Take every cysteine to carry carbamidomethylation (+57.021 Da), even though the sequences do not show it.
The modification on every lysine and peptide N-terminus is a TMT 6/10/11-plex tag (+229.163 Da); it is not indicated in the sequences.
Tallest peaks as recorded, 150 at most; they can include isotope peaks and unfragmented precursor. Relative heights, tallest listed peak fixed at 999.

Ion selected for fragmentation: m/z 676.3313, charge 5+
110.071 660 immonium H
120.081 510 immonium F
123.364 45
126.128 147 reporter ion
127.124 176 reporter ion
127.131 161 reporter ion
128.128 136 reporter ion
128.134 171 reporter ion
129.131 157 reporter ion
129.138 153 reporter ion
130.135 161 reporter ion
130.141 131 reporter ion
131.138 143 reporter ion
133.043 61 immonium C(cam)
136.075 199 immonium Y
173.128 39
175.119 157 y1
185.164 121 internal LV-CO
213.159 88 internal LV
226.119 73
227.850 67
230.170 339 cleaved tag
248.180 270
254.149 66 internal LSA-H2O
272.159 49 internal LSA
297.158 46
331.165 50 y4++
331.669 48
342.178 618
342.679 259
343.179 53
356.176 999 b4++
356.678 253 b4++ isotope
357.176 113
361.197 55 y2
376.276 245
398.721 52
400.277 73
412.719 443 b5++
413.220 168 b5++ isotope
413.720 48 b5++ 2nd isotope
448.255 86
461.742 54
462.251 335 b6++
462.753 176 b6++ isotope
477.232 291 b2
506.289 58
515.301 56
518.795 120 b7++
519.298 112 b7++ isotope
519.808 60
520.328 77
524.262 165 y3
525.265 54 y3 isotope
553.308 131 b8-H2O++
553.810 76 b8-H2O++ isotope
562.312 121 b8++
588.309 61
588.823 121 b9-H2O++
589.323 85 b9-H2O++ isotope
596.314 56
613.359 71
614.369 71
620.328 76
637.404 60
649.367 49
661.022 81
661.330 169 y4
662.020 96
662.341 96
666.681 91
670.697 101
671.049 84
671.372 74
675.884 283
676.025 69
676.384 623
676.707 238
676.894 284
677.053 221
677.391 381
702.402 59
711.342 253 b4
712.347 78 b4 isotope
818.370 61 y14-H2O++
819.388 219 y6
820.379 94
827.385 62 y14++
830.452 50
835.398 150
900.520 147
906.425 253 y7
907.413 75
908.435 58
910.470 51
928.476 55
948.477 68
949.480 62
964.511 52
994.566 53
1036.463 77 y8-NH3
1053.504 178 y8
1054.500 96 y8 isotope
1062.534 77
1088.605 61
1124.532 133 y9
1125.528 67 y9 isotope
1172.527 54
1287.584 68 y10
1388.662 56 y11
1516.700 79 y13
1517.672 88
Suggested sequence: CSPHLVLSALTSDNHGATYAFSGTHYWR [99%]
Modified residues: only the fixed ones; Formula: C148[13C]4H222N41[15N]O44S; Explained intensity: 58%; Backbone bonds with an ion: 18 of 27; Protein match: Hemopexin (HPX, P02790); Residues: 257-284; Protein's organism: Homo sapiens

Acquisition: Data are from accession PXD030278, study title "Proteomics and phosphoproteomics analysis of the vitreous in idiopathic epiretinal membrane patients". The biological source of the sample is Homo sapiens. Sample details: material: vitreous humor. Enzyme: trypsin. The instrument in this experiment was Orbitrap Exploris 480; ions were fragmented by HCD.